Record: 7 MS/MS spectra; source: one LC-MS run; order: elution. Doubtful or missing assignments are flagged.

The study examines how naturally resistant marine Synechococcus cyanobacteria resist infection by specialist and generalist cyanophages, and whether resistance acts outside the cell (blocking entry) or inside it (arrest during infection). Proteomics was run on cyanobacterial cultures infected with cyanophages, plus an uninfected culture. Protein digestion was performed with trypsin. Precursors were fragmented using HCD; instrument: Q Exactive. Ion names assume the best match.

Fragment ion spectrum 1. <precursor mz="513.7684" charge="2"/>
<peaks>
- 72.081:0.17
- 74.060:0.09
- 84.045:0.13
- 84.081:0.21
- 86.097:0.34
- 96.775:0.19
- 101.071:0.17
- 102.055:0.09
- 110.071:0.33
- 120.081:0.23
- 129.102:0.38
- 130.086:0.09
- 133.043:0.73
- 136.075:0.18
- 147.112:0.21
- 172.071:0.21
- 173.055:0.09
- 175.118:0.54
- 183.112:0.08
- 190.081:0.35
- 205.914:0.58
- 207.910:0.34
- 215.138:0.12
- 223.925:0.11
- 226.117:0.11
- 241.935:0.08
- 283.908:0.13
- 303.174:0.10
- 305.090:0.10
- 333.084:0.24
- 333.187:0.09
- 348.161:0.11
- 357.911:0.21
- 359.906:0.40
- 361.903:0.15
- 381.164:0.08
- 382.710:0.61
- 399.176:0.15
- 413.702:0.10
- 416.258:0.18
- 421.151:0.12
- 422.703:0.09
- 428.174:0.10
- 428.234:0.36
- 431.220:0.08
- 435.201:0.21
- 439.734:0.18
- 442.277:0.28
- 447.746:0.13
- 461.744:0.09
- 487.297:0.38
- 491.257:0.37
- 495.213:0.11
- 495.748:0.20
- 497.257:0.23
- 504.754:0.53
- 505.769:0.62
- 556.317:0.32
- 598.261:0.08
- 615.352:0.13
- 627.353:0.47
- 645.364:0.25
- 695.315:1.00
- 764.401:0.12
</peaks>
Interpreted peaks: 175.118 (y1); 442.277 (y4); 556.317 (y5); 627.353 (y6); 382.710 (y7++); 439.734 (y8++); 399.176 (b3); 431.220 (y8-NH3++); 381.164 (b3-H2O); 504.754 (parent-NH3++); 72.081 (imm V); 110.071 (imm H); 120.081 (imm F)
Ranking:
  FNHANPAVR selected as M+1, 99%
Mods: none
Calculated mass: 1024.5203 Da
Neutral mass: 1025.522 Da (M+1 peak)

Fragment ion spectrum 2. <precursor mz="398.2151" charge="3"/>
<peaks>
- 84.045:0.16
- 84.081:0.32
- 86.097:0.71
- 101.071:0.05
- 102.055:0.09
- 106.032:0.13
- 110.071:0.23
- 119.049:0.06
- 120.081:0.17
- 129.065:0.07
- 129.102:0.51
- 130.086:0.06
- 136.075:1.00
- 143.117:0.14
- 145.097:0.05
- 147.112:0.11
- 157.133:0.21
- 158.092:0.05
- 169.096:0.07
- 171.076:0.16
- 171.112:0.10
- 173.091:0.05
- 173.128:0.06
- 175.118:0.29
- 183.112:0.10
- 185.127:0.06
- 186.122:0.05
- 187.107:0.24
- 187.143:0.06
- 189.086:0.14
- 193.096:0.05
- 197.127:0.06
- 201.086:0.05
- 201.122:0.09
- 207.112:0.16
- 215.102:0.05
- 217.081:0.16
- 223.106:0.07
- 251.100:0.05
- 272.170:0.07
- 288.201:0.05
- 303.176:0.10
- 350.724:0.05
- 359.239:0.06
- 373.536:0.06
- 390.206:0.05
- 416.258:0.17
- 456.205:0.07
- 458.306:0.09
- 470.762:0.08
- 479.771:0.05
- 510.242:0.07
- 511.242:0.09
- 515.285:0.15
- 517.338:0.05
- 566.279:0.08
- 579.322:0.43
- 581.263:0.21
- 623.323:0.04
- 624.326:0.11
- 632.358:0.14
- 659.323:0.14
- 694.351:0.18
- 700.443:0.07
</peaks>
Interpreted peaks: 175.118 (y1); 288.201 (y2); 359.239 (y3); 458.306 (y4); 700.443 (y6); 350.724 (y6++); 479.771 (y8++); 515.285 (y9++); 158.092 (y1-NH3); 470.762 (y8-H2O++); 207.112 (a2); 84.045 (imm E-H2O); 86.097 (imm L/I); 102.055 (imm E); 136.075 (imm Y)
Ranking:
  YAEEGK[Carbamidomethyl]VALR, 75%
  something else, 25%
Neutral mass: 1191.623 Da

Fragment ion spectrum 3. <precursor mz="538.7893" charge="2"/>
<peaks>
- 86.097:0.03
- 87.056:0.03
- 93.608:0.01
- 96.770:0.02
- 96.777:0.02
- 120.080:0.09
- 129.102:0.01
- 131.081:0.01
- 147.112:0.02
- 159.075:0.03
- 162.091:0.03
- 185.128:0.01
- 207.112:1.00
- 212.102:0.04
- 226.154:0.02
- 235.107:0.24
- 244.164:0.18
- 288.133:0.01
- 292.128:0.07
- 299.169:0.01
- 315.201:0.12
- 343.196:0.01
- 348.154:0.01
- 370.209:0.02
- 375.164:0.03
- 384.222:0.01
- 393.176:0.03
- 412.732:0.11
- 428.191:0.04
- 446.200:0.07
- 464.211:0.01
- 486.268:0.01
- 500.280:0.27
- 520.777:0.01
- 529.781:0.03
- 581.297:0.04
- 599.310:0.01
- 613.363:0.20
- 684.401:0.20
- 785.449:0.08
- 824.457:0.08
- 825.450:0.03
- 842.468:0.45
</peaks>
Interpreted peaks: 684.401 (y5); 785.449 (y6); 842.468 (y7); 235.107 (b2); 292.128 (b3); 393.176 (b4); 384.222 (y6-H2O++); 824.457 (y7-H2O); 825.450 (y7-NH3); 412.732 (y7-H2O++); 375.164 (b4-H2O); 207.112 (a2); 529.781 (parent-H2O++); 131.081 (GT-CO internal); 159.075 (GT internal); 86.097 (imm L/I); 120.080 (imm F)
Ranking:
  FSGTE[Carbamidomethyl]PLLR, 35%
  something else, 65%
Neutral mass: 1075.564 Da

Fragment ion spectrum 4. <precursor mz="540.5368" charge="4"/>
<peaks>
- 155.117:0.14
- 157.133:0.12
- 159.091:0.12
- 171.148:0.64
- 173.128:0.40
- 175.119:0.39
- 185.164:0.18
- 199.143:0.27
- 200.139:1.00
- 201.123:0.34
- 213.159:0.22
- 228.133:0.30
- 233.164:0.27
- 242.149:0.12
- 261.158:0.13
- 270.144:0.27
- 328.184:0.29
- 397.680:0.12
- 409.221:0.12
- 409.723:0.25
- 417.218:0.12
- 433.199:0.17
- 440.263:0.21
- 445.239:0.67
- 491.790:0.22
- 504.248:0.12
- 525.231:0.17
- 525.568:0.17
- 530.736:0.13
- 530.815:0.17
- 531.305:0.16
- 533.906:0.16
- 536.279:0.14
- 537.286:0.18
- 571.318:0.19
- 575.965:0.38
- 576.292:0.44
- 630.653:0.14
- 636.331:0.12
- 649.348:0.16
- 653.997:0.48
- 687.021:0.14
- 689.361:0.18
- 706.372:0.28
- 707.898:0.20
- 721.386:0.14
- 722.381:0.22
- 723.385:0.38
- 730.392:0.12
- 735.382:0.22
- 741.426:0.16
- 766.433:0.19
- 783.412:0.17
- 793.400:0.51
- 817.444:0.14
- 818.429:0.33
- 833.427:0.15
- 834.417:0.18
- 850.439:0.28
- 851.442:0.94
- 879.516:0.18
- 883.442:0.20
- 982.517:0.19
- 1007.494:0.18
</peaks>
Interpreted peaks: 445.239 (y5); 689.361 (y7); 883.442 (y9); 982.517 (y10); 730.392 (y15++); 575.965 (y17+++); 653.997 (y19+++); 687.021 (y20+++); 199.143 (b2); 735.382 (b14++); 721.386 (y15-H2O++); 171.148 (a2)
Ranking:
  VVAYHEVGHAIVGHLMPGGSK selected as M+1, 90%
Mods: none
Calculated mass: 2157.1153 Da
Neutral mass: 2158.118 Da (M+1 peak)

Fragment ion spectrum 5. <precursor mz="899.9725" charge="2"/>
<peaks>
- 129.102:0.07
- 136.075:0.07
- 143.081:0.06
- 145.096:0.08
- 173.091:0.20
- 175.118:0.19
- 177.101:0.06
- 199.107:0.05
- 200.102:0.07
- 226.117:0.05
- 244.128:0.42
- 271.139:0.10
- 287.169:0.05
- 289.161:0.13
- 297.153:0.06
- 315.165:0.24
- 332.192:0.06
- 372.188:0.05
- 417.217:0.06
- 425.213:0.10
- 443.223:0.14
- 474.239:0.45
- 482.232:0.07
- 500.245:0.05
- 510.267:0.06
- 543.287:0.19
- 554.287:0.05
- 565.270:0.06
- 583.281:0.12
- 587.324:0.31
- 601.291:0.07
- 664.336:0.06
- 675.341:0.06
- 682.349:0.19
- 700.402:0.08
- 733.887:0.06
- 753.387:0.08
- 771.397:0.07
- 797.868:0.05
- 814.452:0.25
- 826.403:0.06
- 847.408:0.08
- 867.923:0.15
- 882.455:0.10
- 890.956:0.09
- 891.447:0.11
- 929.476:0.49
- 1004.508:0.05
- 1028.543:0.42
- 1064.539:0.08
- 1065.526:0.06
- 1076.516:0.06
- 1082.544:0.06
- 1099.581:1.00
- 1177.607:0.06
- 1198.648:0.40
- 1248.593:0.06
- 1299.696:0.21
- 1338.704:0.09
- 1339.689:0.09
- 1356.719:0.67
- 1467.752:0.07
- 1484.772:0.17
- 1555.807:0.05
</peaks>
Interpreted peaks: 175.118 (y1); 289.161 (y2); 417.217 (y3); 474.239 (y4); 587.324 (y5); 700.402 (y6); 814.452 (y7); 929.476 (y8); 1028.543 (y9); 1099.581 (y10); 1198.648 (y11); 1299.696 (y12); 1356.719 (y13); 1484.772 (y14); 1555.807 (y15); 173.091 (b2); 244.128 (b3); 315.165 (b4); 443.223 (b5); 500.245 (b6); 601.291 (b7); 771.397 (b9); 1082.544 (y10-NH3); 1338.704 (y13-H2O); 1339.689 (y13-NH3); 1467.752 (y14-NH3); 733.887 (y14-H2O++); 226.117 (b3-H2O); 297.153 (b4-H2O); 425.213 (b5-H2O); 482.232 (b6-H2O); 583.281 (b7-H2O); 682.349 (b8-H2O); 753.387 (b9-H2O); 145.096 (a2); 287.169 (a4); 890.956 (parent-H2O++); 143.081 (AA internal); 200.102 (AQ internal); 271.139 (AAQ internal)
Ranking:
  TAAAQGTVAVDNILGQNR, 99%
Mods: none
Calculated mass: 1797.9333 Da
Neutral mass: 1797.930 Da
Peptide ends: one end was not made by the enzyme

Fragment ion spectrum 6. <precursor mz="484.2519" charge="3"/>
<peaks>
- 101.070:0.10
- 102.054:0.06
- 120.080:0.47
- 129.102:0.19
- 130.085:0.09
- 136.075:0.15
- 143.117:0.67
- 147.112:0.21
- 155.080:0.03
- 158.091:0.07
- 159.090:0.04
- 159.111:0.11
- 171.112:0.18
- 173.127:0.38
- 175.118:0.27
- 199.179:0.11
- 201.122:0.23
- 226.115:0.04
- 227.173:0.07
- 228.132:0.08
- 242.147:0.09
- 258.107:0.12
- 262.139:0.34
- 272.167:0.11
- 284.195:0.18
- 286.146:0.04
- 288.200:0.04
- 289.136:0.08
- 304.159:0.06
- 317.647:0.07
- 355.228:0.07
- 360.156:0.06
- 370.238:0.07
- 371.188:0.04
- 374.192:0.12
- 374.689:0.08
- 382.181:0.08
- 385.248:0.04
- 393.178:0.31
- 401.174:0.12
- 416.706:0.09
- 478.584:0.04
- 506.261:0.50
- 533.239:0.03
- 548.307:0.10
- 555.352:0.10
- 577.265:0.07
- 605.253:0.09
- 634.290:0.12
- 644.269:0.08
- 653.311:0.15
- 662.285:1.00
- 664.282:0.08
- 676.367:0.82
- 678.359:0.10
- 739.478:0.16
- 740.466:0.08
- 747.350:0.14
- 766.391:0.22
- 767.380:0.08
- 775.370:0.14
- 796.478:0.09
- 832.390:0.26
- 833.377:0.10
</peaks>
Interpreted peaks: 147.112 (y1); 262.139 (y2); 393.178 (y3); 506.261 (y4); 676.367 (y6); 286.146 (b2); 401.174 (b3); 662.285 (b6); 775.370 (b7); 832.390 (b8); 129.102 (y1-H2O); 130.085 (y1-NH3); 644.269 (b6-H2O); 102.054 (a1); 634.290 (a6); 143.117 (GI-CO internal); 171.112 (GI internal); 199.179 (IL-CO internal); 227.173 (IL internal); 228.132 (GIG internal); 284.195 (IGI internal); 360.156 (LMD internal); 120.080 (imm F)
Ranking:
  ERN[Deamidated]GFGIGILMDK, 95%
Mods: deamidation on N3
Calculated mass: 1449.7286 Da
Neutral mass: 1449.734 Da

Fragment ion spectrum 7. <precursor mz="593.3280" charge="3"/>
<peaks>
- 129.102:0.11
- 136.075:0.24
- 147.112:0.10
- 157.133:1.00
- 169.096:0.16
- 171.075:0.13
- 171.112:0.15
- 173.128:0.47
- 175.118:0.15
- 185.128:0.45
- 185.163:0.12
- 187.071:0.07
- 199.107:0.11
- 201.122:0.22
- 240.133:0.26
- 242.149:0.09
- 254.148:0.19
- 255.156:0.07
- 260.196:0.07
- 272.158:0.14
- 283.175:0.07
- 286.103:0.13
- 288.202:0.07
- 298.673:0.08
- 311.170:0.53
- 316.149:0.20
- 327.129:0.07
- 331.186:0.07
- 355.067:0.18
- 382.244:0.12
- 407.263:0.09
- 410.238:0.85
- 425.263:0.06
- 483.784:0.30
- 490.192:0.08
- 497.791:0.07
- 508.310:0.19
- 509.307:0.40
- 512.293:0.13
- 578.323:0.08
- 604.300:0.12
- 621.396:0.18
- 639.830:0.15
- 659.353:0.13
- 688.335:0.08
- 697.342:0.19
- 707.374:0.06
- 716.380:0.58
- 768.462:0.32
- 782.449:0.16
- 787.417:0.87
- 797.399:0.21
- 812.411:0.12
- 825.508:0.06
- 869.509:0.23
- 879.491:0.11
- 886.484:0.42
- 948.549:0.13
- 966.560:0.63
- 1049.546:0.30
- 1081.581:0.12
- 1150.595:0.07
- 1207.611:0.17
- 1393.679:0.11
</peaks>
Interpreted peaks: 147.112 (y1); 260.196 (y2); 407.263 (y3); 508.310 (y4); 621.396 (y5); 768.462 (y6); 869.509 (y7); 966.560 (y8); 483.784 (y8++); 1081.581 (y9); 169.096 (b2); 240.133 (b3); 311.170 (b4); 410.238 (b5); 509.307 (b6); 812.411 (b9); 129.102 (y1-H2O); 948.549 (y8-H2O); 578.323 (b7-H2O); 283.175 (a4); 382.244 (a5); 242.149 (AAV internal); 707.374 (PTFITF internal)
Ranking:
  PAAAVVSTDPTFITFLK, 99%
Mods: none
Calculated mass: 1776.9662 Da
Neutral mass: 1776.962 Da